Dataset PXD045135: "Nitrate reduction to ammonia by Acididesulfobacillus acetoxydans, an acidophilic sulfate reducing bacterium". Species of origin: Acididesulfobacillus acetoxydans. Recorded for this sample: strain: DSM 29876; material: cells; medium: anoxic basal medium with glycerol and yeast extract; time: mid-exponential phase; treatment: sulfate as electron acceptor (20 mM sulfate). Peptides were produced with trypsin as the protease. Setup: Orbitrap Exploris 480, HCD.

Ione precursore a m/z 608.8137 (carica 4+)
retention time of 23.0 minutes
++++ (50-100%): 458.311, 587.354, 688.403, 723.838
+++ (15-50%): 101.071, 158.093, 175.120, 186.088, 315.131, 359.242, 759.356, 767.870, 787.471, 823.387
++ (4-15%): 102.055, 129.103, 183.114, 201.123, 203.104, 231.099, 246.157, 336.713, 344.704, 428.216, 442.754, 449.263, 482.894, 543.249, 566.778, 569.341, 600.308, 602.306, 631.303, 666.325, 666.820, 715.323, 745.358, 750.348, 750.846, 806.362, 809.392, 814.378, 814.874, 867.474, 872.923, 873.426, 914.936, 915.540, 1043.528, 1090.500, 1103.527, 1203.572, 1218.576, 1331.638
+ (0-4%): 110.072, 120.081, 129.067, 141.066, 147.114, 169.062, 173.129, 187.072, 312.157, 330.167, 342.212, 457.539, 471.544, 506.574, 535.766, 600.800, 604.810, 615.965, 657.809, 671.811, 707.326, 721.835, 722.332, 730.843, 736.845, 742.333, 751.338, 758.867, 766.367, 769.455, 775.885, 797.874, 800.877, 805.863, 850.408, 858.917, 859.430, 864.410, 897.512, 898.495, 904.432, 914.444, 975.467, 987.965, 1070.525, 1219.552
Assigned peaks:
  175.120 y1 +R
  246.157 y2 +A
  359.242 y3 +L
  458.311 y4 +V
  587.354 y5 +E
  688.403 y6 +T
  344.704 y6^2
  787.471 y7 +V
  186.088 b2 +NA
  315.131 b3 +E
  428.216 b4 +I
  543.249 b5 +D
  1070.525 b9
  535.766 b9^2
  1331.638 b11 +FN
  666.325 b11^2
  723.838 b12^2 +D
  482.894 b12^3
  759.356 b13^2 +A
  506.574 b13^3
  823.387 b14^2 +Q
  872.923 b15^2 +V
  615.965 b16^3 +T
  987.965 b17^2 +E
  342.212 y3-NH3
  569.341 y5-H2O
  769.455 y7-H2O
  897.512 y8-H2O
  898.495 y8-NH3
  449.263 y8-H2O^2
  169.062 b2-NH3
  657.809 b11-NH3^2
  715.323 b12-NH3^2
  750.348 b13-H2O^2
  750.846 b13-NH3^2
  814.378 b14-H2O^2
  814.874 b14-NH3^2
  864.410 b15-NH3^2
  914.444 b16-H2O^2
  914.936 b16-NH3^2
  158.093 a2
  173.129 VT-CO internal
  183.114 VT-H2O internal
  187.072 DA internal
  201.123 VT internal
  203.104 TE-CO internal
  231.099 TE internal
  312.157 VTE-H2O internal
  330.167 VTE internal
  101.071 immonium Q
  102.055 immonium E
  120.081 immonium F
  666.820 b11^2+i
  873.426 b15^2+i
Likeliest peptide: NAEIDKRQDFNDAQVTEVLAR
How sure: secure, 99%
Not ruled out: -
PTMs: none
Share of listed intensity explained: 78%
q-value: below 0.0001
Source protein: Aspartyl/glutamyl-tRNA amidotransferase subunit B-related protein (DEACI_1271, A0A8S0Y0U8)
Protein positions: 37-57
Taxon: Acididesulfobacillus acetoxydans
Order taken from the database: N1-A2, K6-D9, F10-N11